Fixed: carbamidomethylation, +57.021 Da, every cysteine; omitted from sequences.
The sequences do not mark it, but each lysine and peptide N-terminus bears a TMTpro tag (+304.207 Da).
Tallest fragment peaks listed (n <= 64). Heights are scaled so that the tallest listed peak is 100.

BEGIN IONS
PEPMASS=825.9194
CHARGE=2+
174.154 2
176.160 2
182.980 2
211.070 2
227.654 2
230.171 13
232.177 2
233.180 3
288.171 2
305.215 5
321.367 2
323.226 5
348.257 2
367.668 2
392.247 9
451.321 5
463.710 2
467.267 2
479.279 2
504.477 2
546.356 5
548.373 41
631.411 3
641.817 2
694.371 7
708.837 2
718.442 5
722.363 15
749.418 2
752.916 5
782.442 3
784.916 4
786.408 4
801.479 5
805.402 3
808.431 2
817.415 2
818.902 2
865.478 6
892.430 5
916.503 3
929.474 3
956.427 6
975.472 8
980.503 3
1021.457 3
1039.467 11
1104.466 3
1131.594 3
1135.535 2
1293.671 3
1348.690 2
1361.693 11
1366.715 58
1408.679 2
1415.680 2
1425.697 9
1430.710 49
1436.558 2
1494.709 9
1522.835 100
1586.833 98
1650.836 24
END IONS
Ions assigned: y1+ +K (451.321), y2+ +P (548.373), y4+ +SM[Oxidation] (782.442), y5+ +M[Oxidation] (929.474), b1+ +S (392.247), b2+ +S (479.279), b4+ +QD (722.363), b6+ +M[Oxidation]S (956.427), y3-CH4SO+ (631.411), y4-CH4SO+ (718.442), y5-CH4SO+ (865.478), y6-CH4SO+ (980.503), b5-CH4SO+ (805.402), b6-CH4SO+ (892.430), b7-CH4SO+ (1039.467), a4+ (694.371), precursor-NH3++ (817.415), precursor+ (1650.836), whole tag (305.215)
Candidates, best first:
* SSQDM[Oxidation]SM[Oxidation]PK	0.90
PTMs: oxidation on M5 and oxidation on M7
Formula: C55[13C]14H117N13[15N]4O24S2
Bond coverage: 7 of 8
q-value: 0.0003
Taxon: Python bivittatus
Neutral mass: 1649.824 Da
Order not shown by the fragments: Q3-D4

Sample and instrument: Source organism: Python bivittatus. Sample conditions: material: heart ventricle tissue; mixed: pooled feeding timepoints (TMT multiplex). Digestion enzyme: trypsin. Data acquired on Q Exactive HF-X. Fragment peaks have been charge-reduced to 1+ wherever their charge could be determined.